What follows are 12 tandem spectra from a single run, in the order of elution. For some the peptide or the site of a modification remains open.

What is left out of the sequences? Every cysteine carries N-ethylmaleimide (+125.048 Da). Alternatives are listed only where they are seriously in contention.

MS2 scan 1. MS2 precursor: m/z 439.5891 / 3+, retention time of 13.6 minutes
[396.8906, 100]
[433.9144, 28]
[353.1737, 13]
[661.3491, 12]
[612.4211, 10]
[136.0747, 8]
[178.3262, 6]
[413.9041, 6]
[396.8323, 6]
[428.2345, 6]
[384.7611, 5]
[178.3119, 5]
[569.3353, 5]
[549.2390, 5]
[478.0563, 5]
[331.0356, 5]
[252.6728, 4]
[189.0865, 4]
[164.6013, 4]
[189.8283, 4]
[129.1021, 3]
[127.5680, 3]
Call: YRNDRPVLRK
ID confidence: 0.60
Measured neutral mass: 1315.745 Da
Annotation:
* 129.1021 = y1-H2O
* 136.0747 = Imm-Y
* 353.1737 = b5 2+
* 384.7611 = y6 2+
* 433.9144 = precursor-NH3 3+
* 549.2390 = b4
* 612.4211 = y5

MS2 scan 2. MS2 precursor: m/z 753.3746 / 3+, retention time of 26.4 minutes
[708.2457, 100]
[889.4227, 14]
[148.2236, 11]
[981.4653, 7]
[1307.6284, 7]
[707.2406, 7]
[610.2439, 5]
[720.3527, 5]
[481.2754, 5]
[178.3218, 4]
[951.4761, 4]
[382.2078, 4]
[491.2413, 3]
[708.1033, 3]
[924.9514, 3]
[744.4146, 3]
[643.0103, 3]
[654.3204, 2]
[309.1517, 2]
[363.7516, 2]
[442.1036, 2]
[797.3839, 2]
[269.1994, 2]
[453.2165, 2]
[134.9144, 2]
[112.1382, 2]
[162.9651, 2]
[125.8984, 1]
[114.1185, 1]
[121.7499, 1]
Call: no reliable match
Measured neutral mass: 2257.102 Da

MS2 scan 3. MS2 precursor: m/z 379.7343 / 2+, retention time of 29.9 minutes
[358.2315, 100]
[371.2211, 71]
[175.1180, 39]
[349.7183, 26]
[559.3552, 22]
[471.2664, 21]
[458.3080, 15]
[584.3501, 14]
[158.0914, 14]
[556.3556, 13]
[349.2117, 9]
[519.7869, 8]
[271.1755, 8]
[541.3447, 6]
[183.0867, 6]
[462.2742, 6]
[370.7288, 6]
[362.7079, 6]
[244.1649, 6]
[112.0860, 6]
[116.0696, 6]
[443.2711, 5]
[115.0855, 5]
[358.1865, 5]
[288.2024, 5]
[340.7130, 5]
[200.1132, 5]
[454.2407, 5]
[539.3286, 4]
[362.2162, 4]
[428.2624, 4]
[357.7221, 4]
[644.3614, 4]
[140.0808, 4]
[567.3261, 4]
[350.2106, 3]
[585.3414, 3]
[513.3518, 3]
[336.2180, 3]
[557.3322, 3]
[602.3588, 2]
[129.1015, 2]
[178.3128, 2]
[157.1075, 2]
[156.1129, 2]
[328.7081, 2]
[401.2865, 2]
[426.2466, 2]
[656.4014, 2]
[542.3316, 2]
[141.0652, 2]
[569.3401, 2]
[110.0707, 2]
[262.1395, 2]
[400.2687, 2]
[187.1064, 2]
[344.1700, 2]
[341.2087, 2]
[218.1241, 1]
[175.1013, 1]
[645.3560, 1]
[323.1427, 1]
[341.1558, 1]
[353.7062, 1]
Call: RSGGLLR
ID confidence: 0.80
Measured neutral mass: 757.454 Da
Annotation:
* 112.0860 = Imm-R-NH3
* 157.1075 = y1-H2O
* 158.0914 = y1-NH3
* 175.1180 = y1
* 271.1755 = y2-NH3
* 288.2024 = y2
* 341.1558 = b4-NH3
* 358.1865 = b4
* 370.7288 = precursor-H2O 2+
* 371.2211 = precursor-NH3 2+
* 401.2865 = y3
* 443.2711 = a5
* 454.2407 = b5-NH3
* 458.3080 = y4
* 471.2664 = b5
* 556.3556 = a6
* 567.3261 = b6-NH3
* 584.3501 = b6
* 602.3588 = y6

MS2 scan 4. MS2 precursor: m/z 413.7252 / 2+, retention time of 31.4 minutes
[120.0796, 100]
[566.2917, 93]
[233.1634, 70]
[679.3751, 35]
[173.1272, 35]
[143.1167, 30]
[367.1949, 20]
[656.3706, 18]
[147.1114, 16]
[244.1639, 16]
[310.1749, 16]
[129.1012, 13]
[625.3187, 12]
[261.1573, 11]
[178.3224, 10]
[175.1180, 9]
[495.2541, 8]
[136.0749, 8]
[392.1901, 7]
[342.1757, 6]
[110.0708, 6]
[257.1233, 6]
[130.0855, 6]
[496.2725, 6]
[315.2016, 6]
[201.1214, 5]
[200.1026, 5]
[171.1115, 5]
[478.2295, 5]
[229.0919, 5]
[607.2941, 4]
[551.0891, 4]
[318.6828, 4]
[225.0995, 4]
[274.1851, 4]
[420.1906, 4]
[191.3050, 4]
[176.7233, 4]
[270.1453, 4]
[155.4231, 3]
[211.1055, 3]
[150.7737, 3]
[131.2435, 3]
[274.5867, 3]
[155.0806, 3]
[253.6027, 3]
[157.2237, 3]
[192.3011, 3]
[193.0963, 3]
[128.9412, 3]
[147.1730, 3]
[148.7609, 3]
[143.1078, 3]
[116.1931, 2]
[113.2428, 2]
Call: FLAQGYK
ID confidence: 0.95
Calculated mass: 825.4385 Da
Measured neutral mass: 825.436 Da
Order not shown by the fragments: none
Annotation:
* 120.0796 = Imm-F
* 129.1012 = y1-H2O
* 130.0855 = y1-NH3
* 136.0749 = Imm-Y
* 147.1114 = y1
* 200.1026 = int AQ
* 233.1634 = a2
* 257.1233 = int AQG
* 261.1573 = b2
* 310.1749 = y2
* 367.1949 = y3
* 478.2295 = y4-NH3
* 495.2541 = y4
* 566.2917 = y5
* 679.3751 = y6

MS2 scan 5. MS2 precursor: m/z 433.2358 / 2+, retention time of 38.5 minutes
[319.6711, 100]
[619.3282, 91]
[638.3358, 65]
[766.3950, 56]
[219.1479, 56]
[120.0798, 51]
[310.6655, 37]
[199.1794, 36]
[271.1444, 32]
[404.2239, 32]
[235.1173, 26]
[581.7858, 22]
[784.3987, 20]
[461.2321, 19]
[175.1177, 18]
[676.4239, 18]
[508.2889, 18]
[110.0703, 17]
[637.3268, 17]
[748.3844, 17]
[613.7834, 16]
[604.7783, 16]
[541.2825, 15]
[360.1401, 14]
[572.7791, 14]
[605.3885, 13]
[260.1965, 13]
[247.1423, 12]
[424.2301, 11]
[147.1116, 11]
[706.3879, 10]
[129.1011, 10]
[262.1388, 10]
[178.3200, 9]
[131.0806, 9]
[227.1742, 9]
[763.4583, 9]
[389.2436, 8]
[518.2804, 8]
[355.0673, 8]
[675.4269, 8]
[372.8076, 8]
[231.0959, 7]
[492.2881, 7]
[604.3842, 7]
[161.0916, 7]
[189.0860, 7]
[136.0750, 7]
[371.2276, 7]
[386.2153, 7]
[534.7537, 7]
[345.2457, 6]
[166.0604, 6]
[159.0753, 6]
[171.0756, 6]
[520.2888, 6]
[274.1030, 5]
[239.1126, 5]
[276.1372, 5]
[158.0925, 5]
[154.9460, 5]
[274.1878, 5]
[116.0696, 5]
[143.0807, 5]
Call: VFTEELK
ID confidence: 0.95
Calculated mass: 864.4593 Da
Measured neutral mass: 864.457 Da
Order not shown by the fragments: none
Annotation:
* 120.0798 = Imm-F
* 129.1011 = y1-H2O
* 147.1116 = y1
* 219.1479 = a2
* 247.1423 = b2
* 260.1965 = y2
* 360.1401 = int TEE
* 371.2276 = y3-H2O
* 389.2436 = y3
* 424.2301 = precursor-H2O 2+
* 518.2804 = y4
* 619.3282 = y5
* 748.3844 = y6-H2O
* 766.3950 = y6

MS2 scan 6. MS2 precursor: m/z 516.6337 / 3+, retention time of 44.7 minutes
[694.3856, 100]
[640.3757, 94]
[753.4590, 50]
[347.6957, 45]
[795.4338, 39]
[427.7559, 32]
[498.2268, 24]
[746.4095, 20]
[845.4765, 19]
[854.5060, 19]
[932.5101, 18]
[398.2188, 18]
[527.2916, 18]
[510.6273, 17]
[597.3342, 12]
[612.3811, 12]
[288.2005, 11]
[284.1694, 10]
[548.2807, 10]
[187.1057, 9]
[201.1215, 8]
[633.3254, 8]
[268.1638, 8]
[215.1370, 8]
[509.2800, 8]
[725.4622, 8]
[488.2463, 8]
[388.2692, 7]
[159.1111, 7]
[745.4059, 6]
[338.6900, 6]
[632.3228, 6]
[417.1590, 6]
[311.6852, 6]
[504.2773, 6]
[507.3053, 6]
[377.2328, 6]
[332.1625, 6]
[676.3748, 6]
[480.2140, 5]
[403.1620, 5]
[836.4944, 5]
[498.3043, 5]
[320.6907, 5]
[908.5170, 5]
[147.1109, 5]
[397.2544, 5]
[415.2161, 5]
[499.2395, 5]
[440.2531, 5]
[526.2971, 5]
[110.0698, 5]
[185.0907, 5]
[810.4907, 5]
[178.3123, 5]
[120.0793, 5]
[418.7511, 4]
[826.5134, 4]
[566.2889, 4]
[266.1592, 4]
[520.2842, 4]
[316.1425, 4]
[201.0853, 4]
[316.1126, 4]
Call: not identified
Measured neutral mass: 1546.879 Da

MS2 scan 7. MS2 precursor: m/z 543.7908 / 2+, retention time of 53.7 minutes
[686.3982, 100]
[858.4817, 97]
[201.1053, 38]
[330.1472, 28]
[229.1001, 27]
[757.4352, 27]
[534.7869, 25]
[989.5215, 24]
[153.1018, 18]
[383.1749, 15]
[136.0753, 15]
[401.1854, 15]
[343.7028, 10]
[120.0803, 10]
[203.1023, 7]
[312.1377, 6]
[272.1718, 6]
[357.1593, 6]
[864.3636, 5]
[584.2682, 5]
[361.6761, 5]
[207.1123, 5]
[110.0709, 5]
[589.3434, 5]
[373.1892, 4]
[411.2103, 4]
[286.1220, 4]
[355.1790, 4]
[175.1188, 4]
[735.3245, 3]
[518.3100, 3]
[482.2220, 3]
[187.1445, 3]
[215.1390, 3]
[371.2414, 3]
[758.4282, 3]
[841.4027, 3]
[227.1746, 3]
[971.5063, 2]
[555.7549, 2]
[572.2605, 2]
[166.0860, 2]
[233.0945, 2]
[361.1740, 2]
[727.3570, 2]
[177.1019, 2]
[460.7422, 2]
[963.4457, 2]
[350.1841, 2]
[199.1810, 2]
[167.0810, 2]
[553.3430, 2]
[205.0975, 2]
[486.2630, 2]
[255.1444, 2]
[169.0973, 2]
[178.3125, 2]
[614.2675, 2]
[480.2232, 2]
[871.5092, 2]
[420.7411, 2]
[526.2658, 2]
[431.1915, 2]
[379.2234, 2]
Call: unassigned
Measured neutral mass: 1085.567 Da

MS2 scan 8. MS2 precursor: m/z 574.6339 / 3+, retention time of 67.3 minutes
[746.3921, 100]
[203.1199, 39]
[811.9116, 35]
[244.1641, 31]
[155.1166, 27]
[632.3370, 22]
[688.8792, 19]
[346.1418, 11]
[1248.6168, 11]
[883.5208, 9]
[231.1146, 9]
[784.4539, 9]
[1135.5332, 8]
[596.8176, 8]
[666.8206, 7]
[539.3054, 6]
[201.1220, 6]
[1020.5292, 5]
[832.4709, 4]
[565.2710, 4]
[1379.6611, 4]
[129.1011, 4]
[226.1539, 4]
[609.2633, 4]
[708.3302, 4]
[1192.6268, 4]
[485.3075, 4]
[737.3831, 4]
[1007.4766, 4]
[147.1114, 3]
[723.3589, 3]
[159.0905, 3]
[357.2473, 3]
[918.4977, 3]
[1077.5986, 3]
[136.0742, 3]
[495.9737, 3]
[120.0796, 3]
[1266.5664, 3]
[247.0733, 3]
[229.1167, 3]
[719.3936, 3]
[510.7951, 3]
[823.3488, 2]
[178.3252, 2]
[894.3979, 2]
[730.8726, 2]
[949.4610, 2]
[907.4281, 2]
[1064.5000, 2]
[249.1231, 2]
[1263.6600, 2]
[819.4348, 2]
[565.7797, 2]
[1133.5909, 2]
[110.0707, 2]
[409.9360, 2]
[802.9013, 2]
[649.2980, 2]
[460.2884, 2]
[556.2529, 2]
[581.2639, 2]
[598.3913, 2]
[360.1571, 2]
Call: not identified
Measured neutral mass: 1720.880 Da

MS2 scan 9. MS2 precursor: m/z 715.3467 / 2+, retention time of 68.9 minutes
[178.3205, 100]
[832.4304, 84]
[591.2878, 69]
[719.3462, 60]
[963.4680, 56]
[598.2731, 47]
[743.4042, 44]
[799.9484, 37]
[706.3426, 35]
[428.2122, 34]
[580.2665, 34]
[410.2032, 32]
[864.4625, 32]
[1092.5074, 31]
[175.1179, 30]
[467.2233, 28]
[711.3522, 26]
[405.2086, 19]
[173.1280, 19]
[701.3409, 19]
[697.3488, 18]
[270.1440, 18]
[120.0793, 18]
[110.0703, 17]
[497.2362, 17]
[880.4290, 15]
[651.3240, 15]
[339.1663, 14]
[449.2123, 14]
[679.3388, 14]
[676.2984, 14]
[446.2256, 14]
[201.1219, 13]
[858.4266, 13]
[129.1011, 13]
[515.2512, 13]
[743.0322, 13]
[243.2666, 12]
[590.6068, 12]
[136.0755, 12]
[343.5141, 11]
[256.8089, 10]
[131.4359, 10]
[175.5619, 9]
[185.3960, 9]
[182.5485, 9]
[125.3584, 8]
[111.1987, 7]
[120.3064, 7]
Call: AH[Oxidation]LEMLQWTER
ID confidence: 0.65
Measured neutral mass: 1428.679 Da
Annotation:
* 110.0703 = Imm-H
* 175.1179 = y1
* 405.2086 = y3
* 449.2123 = b4-H2O
* 467.2233 = b4
* 591.2878 = y4
* 598.2731 = b5
* 701.3409 = y5-H2O
* 706.3426 = precursor-H2O 2+
* 711.3522 = b6
* 719.3462 = y5
* 832.4304 = y6
* 963.4680 = y7
* 1092.5074 = y8

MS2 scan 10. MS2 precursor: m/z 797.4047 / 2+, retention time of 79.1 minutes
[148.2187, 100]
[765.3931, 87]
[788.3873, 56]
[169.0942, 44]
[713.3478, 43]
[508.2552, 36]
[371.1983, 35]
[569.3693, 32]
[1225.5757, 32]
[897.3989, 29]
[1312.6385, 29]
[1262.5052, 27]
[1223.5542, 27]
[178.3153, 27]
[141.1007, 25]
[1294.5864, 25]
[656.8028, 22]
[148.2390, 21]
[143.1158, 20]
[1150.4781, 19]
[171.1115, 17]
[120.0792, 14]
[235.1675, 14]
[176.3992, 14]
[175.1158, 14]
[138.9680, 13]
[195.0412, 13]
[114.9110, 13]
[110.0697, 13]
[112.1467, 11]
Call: not identified
Measured neutral mass: 1592.795 Da

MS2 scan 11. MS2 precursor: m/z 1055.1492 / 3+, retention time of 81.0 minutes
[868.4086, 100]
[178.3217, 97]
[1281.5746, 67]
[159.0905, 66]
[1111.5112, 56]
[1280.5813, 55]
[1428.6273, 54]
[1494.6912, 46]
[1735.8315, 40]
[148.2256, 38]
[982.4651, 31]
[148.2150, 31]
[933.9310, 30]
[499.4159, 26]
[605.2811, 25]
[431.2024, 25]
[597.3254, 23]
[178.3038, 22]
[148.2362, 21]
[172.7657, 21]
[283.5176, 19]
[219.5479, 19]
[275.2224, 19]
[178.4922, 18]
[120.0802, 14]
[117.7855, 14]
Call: AGHEGFVNAVEWMPGTDGAEGGYLLTGGQDK
ID confidence: 0.60
Measured neutral mass: 3162.426 Da
Annotation:
* 120.0802 = Imm-F
* 159.0905 = Imm-W
* 605.2811 = y6
* 868.4086 = y18 2+
* 933.9310 = y19 2+
* 982.4651 = b10
* 1111.5112 = b11
* 1280.5813 = b12-NH3
* 1281.5746 = b12-NH3 isotope
* 1428.6273 = b13
* 1735.8315 = y18

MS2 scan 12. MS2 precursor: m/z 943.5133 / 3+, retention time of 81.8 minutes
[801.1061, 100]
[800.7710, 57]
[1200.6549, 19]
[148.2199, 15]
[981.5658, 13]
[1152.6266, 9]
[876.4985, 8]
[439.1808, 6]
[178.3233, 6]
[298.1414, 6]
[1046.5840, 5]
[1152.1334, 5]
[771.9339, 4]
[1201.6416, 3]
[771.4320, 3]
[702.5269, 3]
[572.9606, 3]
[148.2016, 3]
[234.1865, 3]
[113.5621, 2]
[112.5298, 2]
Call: DSLLPPDEPLPLPPAAPSPRPNLATPR
ID confidence: 0.60
Measured neutral mass: 2827.518 Da
Annotation:
* 298.1414 = b3-H2O
* 771.4320 = y15 2+
* 771.9339 = y15 2+ isotope
* 876.4985 = y17 2+
* 981.5658 = y19 2+
* 1152.1334 = y22 2+
* 1152.6266 = y22 2+ isotope
* 1200.6549 = y23 2+

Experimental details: Species listed for the study: Yarrowia lipolytica and Rhodotorula toruloides. Conditions of this sample: strain: IFO0880; material: cells; method: label-free data-dependent acquisition, Orbitrap Fusion Lumos. Proteolytic enzyme: trypsin. Fragment ions were generated by HCD.